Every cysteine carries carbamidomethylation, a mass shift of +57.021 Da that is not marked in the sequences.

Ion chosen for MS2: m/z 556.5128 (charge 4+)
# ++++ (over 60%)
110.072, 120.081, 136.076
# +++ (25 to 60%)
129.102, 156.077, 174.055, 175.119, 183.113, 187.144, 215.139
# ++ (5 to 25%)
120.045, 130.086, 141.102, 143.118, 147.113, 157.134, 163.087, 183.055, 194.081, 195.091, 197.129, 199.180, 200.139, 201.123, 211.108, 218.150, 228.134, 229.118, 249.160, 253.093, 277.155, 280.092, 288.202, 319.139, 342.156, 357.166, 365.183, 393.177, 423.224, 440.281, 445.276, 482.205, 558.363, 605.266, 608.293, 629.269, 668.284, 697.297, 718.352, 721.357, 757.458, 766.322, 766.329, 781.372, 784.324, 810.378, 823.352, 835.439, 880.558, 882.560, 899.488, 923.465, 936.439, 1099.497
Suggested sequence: LNPDHADTFLYLGHFYYH, almost certain
Elemental formula: C107H139N25O28; Theoretical neutral mass: 2222.0221 Da; Matched intensity: 41%; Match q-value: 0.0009; Precursor neutral mass: 2222.022 Da; Cleavage: one end was not made by the enzyme; Order not shown by the fragments: L1-N2, P3-L10
Interpreted peaks:
imm. H: 110.07
imm. F: 120.08
imm. Y: 136.08
y1: 156.08
a2: 200.14
b2-NH3: 211.11
b2: 228.13
y2: 319.14
GHF internal: 342.16
y3: 482.21
y4: 629.27
y5: 766.33
y6: 823.35
y7: 936.44
y8: 1099.50

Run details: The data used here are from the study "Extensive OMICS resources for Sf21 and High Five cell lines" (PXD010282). Organisms in this study: Spodoptera frugiperda and Trichoplusia ni. The sample: strain: Sf21; material: cells; extract: tryptic peptides, high pH reversed-phase prefractionated; method: MaxQuant Andromeda peak list, HCD FTMS. Digested with trypsin. Note that fragments of known charge are reported as if singly charged.